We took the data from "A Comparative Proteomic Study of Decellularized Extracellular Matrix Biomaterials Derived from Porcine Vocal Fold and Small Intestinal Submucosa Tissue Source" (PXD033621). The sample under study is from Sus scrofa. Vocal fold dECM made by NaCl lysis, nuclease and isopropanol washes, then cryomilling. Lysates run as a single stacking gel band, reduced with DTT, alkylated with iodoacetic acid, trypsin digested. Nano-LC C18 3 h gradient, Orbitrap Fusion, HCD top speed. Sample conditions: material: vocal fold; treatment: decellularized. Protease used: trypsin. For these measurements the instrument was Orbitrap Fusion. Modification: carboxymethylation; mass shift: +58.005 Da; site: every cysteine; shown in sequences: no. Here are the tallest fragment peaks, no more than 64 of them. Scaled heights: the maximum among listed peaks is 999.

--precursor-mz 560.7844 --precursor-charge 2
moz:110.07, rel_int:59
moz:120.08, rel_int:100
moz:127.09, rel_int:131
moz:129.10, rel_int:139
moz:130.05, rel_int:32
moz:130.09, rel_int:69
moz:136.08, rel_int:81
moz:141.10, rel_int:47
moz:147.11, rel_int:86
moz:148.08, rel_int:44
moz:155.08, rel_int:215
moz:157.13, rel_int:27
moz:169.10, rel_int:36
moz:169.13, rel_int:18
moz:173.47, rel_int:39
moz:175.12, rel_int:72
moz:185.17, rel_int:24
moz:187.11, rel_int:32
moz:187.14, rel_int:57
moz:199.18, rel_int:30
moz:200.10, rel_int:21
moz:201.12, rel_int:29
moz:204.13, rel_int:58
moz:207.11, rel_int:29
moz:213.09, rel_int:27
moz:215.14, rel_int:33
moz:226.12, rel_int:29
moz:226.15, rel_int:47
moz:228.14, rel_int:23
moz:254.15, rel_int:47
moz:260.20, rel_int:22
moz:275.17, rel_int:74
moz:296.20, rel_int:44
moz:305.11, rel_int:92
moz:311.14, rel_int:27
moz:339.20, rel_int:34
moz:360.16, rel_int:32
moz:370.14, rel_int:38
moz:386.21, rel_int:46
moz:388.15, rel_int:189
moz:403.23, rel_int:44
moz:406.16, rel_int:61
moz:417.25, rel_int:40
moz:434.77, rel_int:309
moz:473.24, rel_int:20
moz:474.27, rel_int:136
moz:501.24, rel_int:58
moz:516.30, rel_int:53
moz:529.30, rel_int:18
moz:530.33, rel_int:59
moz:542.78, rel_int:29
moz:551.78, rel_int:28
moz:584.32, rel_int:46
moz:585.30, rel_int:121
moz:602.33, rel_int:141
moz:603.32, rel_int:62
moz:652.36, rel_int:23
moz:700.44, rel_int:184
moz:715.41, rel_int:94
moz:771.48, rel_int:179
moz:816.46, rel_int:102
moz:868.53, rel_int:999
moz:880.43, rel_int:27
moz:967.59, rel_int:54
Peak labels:
147.11	y1 +K
204.13	y2 +G
275.17	y3 +A
403.23	y4 +Q
474.27	y5 +A
602.33	y6 +Q
715.41	y7 +L
816.46	y8 +T
305.11	b2 +[Formyl]-FE
406.16	b3 +T
129.10	y1-H2O
130.09	y1-NH3
187.11	y2-NH3
386.21	y4-NH3
585.30	y6-NH3
388.15	b3-H2O
501.24	b4-H2O
148.08	a1
551.78	precursor-H2O 2+
120.08	Imm-F
Possible sequences:
1. [Formyl]-FETLQAQAGK 0.85
Modified residues: formylation on the N-terminus
Elemental formula: C49H77N13O17
Error: -1.6 ppm
Bonds covered: 8 of 9
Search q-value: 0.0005